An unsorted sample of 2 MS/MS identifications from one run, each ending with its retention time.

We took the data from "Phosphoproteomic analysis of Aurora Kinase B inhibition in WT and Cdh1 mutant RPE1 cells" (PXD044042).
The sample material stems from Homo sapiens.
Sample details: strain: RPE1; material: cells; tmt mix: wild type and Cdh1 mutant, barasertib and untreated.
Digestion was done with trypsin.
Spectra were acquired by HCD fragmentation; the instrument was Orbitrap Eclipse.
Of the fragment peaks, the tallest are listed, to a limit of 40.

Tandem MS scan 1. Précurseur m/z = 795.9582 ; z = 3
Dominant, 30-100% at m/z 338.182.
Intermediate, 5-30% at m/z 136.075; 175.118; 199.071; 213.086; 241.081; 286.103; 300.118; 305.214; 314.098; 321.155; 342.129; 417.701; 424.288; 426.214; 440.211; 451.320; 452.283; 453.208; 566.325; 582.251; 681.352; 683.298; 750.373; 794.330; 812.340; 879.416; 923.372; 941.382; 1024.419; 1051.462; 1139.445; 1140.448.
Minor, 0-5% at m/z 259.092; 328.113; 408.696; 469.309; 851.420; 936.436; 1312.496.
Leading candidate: [+304.2071]-FNDS[+79.9663]EGDDT[+79.9663]EETEDYR
ID confidence: 99%
Annotation:
338.182  y2
452.283  b1
566.325  b2
683.298  y5
812.340  y6
175.118  y1
453.208  y3
879.416  b5-H3PO4
681.352  b3
1024.419  y8-H3PO4
750.373  b4-H3PO4
321.155  y2-NH3
941.382  y7
305.214  whole tag
1140.448  y9-H3PO4 13C
424.288  a1
582.251  y4
241.081  internal-EE-H2O
794.330  y6-H2O
1139.445  y9-H3PO4
136.075  Y immonium
1051.462  b7-H3PO4
923.372  y7-H2O
936.436  b6-H3PO4
259.092  internal-EE
RT (min): 29.8

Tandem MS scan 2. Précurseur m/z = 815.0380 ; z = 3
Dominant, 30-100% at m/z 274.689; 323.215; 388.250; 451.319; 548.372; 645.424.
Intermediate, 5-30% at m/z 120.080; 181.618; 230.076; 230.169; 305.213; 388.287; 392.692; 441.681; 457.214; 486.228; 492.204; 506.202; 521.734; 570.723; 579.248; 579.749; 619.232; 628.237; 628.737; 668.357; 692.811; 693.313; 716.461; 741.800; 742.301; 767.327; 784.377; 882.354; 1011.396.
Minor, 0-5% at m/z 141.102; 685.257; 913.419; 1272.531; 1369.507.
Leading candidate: [+304.2071]-T[+79.9663]PS[+79.9663]DDEEDNLFAPPK[+304.2071]
ID confidence: 99%
Annotation:
645.424  y3
548.372  y2
451.319  y1
323.215  y3++
274.689  y2++
716.461  y4
882.354  b5-H3PO4
120.080  F immonium
1011.396  b6-H3PO4
486.228  b1
767.327  b4-H3PO4
305.213  whole tag
230.076  internal-DN
1369.507  b9-H3PO4
RT (min): 75.0